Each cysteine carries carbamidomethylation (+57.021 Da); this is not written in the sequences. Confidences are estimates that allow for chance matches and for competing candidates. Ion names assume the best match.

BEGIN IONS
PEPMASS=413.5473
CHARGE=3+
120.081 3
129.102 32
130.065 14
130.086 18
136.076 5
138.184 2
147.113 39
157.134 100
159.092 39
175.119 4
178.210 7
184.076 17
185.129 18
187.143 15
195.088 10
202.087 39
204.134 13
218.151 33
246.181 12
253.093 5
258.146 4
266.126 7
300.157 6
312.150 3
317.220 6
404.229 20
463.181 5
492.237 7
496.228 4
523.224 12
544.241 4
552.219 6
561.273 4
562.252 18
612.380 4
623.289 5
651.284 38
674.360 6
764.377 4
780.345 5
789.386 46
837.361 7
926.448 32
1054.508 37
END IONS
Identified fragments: {"y1-18": 129.102, "y1-17": 130.086, "y1": 147.113, "a2": 157.134, "immonium W": 159.092, "b2": 185.129, "internal GH": 195.088, "y2": 218.151, "internal HD": 253.093, "internal AGH": 266.126, "y3": 404.229, "y9^2+": 492.237, "y6": 674.360, "y7": 789.386, "y8": 926.448, "y10": 1054.508}
Possible peptides:
  AIAGHDGNVWAK, very strong, 99%
Modified residues: none | Formula: C55H83N17O16 | Monoisotopic mass: 1237.6204 Da | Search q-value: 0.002 | Order not shown by the fragments: A1-I2, G7-V9

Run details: The study covers Spodoptera frugiperda and Trichoplusia ni. Recorded for this sample: strain: High Five; material: cells; extract: tryptic peptides, high pH reversed-phase prefractionated; method: MaxQuant Andromeda peak list, HCD FTMS. The protease used was trypsin. Processing: isotope clusters collapsed and converted to charge 1; other peaks left as measured.